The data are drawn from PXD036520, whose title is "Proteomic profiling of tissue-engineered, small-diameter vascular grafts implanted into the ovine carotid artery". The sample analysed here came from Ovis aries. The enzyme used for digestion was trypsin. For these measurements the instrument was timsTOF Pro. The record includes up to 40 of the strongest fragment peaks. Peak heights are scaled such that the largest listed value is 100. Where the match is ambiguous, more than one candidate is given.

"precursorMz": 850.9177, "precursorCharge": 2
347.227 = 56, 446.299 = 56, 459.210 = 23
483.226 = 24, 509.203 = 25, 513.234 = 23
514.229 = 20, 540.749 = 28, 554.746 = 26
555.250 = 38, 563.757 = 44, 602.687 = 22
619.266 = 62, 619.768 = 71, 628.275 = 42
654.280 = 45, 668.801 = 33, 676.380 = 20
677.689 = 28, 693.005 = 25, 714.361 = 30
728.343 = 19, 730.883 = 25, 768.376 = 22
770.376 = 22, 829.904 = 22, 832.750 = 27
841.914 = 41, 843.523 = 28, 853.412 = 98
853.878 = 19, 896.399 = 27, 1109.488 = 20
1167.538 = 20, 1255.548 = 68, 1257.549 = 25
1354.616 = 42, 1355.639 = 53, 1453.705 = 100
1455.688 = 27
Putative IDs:
1. [Gln->pyro-Glu]-QERQELEETEVVTK	99%
PTMs: cyclisation to pyroglutamate on the N-terminus
Formula: C71H117N19O29
Precursor error: -3.3 ppm
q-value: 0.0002
Precursor neutral mass: 1699.821 Da
Fragment ions: {"347.23": "y3+", "446.30": "y4+", "459.21": "int(ETEV)", "513.23": "b8++", "554.75": "b9-H2O++", "555.25": "b9-NH3++", "563.76": "b9++", "619.27": "b10-H2O++", "619.77": "b10-NH3++", "628.28": "b10++", "654.28": "b5+", "668.80": "b11-H2O++", "676.38": "y6+", "730.88": "y12++", "841.91": "prec-H2O++", "896.40": "b7+", "1109.49": "b9-NH3+", "1255.55": "b10+", "1354.62": "b11+", "1453.71": "b12+"}